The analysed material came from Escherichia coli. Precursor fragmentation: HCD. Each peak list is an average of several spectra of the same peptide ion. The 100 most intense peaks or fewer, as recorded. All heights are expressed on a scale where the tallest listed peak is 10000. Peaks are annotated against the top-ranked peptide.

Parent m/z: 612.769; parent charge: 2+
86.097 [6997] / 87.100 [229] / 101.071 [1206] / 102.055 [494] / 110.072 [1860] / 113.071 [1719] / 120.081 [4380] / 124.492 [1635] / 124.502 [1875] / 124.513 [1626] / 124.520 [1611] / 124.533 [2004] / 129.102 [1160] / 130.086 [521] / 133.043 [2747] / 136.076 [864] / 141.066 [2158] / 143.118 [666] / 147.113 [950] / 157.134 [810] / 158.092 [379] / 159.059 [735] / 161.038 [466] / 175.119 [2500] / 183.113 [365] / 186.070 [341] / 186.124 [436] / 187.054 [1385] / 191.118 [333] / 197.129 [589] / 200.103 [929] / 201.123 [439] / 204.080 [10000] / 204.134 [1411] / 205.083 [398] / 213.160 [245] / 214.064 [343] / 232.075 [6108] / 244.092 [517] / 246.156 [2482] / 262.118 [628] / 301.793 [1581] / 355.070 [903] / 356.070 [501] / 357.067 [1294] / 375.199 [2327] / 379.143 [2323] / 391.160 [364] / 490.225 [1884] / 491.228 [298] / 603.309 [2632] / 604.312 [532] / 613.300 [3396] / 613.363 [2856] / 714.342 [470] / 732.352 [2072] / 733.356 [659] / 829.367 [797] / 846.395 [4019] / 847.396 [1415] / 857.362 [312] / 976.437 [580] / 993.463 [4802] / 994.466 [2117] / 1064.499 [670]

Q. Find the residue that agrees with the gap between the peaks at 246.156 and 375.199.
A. A difference of 129.043 is observed; it matches glutamate (E), residue mass 129.043.

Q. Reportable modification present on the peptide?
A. Yes, it bears carbamidomethylation on C1.

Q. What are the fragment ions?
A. 86.10 imm L/I, 87.10 imm L/I isotope, 102.06 imm E, 120.08 imm F, 133.04 a1, 158.09 y1-NH3, 175.12 y1, 204.08 a2, 205.08 a2 isotope, 214.06 b2-H2O, 232.08 b2, 244.09 internal-NE, 246.16 y2, 262.12 internal-FN, 375.20 y3, 379.14 b3, 391.16 internal-FNE, 490.23 y4, 491.23 y4 isotope, 603.31 y5, 604.31 y5 isotope, 714.34 y6-H2O, 732.35 y6, 733.36 y6 isotope, 829.37 y7-NH3, 846.40 y7, 847.40 y7 isotope, 976.44 y8-NH3, 993.46 y8, 994.47 y8 isotope, 1064.50 y9

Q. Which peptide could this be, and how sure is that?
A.
1. C[Carbamidomethyl]AFNELDEAR	99%

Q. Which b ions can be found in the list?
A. b2 and b3.

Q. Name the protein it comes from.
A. DNA helicase II (uvrD, P03018), residues 322 to 331.